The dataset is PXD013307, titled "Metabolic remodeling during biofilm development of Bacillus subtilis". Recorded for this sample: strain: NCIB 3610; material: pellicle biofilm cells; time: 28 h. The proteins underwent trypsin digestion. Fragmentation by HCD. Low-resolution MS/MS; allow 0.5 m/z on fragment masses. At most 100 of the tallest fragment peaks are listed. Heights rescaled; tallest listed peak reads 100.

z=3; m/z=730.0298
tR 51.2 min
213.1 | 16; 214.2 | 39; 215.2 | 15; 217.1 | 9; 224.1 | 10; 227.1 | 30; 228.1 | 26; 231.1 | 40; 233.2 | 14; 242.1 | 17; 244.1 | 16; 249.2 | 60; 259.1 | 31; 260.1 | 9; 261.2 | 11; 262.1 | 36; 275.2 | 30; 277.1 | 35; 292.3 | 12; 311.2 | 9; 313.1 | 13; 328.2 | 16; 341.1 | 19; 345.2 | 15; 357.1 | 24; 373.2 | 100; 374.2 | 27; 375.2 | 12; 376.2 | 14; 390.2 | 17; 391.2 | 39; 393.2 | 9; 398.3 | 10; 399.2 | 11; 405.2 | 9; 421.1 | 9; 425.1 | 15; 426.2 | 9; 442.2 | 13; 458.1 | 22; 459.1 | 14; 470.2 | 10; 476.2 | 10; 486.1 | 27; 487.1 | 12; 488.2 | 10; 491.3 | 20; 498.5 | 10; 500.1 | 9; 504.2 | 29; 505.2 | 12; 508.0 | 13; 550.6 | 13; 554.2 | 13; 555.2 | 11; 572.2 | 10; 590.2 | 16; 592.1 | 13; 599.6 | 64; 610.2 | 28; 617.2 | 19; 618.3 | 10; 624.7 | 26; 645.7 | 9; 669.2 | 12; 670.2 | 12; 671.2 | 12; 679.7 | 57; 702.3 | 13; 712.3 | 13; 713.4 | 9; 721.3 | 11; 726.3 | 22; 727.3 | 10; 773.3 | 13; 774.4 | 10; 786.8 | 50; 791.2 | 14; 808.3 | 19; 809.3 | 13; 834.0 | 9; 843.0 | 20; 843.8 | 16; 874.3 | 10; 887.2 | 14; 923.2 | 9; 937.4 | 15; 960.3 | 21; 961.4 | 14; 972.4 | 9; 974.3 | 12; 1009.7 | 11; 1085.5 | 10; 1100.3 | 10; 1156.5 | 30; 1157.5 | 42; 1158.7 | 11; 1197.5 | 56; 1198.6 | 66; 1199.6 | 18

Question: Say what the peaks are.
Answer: y2 275.2, y3 390.2, y4 491.3, y8 937.4, y10 1197.5, y10^2 599.6, y11^2 679.7, y13^2 786.8, y14^2 843.0, b2 277.1, b3 391.2, b4 504.2, b2-H2O 259.1, a2 249.2, b3-H2O or y3-NH3 373.2, y5 or y10-H2O^2 590.2, b4 isotope 505.2

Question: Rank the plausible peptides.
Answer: EFNLILTC[Carbamidomethyl]PYESMVTDKK
How sure: 0.99
Close rivals: none in contention